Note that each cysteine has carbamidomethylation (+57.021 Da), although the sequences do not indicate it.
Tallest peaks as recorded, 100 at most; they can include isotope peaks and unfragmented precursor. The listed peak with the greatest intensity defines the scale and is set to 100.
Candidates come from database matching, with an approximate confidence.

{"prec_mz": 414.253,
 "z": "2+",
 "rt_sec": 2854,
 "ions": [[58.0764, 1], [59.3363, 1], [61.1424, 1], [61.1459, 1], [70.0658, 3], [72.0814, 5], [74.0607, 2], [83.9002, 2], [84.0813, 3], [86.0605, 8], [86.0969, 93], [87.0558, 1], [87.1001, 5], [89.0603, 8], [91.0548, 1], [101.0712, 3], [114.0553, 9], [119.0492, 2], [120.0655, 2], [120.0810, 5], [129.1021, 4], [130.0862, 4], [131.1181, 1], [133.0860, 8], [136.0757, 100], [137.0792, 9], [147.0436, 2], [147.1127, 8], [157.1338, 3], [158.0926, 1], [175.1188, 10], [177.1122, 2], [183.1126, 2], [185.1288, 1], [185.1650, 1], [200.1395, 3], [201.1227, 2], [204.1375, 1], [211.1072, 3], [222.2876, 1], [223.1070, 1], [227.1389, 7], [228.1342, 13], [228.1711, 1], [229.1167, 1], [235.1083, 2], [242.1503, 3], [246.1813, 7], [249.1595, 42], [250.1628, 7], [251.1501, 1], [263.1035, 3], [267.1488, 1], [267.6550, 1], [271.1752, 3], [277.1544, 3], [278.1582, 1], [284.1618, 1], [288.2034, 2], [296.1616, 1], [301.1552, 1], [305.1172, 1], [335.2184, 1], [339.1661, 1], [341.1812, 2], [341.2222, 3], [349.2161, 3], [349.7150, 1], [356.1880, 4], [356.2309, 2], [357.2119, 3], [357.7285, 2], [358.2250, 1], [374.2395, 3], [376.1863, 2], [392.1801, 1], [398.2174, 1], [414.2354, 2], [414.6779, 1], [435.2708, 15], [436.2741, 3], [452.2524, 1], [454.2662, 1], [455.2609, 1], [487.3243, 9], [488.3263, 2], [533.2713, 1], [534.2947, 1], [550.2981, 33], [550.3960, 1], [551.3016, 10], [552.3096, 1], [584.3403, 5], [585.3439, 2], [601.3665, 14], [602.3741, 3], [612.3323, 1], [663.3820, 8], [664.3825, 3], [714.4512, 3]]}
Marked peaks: 147.1127: y1 +K, 246.1813: y2 +V, 374.2395: y3 +Q, 487.3243: y4 +L, 601.3665: y5 +N, 714.4512: y6 +L, 357.7285: y6(2+), 114.0553: b1 +[Acetyl]-A, 227.1389: b2 +L, 341.1812: b3 +N, 454.2662: b4 +L, 129.1021: y1-H2O, 130.0862: y1-NH3, 228.1711: y2-H2O, 356.2309: y3-H2O, 357.2119: y3-NH3, 584.3403: y5-NH3, 349.2161: y6-NH3(2+), 663.3820: b6-H2O, 86.0605: a1, 455.2609: int(NLQV), 72.0814: imm V, 84.0813: imm K-NH3, 86.0969: imm L/I, 87.0558: imm N, 101.0712: imm Q, 87.1001: imm L/I M+1, 349.7150: y6-NH3(2+) M+1, 488.3263: y4 M+1, 585.3439: y5-NH3 M+1, 602.3741: y5 M+1, 664.3825: b6-H2O M+1
First choice: [Acetyl]-ALNLQVK (99%)
Modified residues: acetylation on the N-terminus
Chemical formula: C37H66N10O11
Theoretical neutral mass: 826.4913 Da
Matched intensity: 39%
Bond coverage: 6 of 6
From protein: Eukaryotic translation initiation factor 3 subunit F (PSYICH_LOCUS5008, A0A9P0GBX3)
Protein's organism: Psylliodes chrysocephalus
Measured neutral mass: 826.491 Da
Stretches of unproven order: none

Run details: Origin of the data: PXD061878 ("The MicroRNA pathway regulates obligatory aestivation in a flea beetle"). Source organism: Psylliodes chrysocephalus. enzyme=trypsin. The instrument in this experiment was Q Exactive; ions were fragmented by HCD.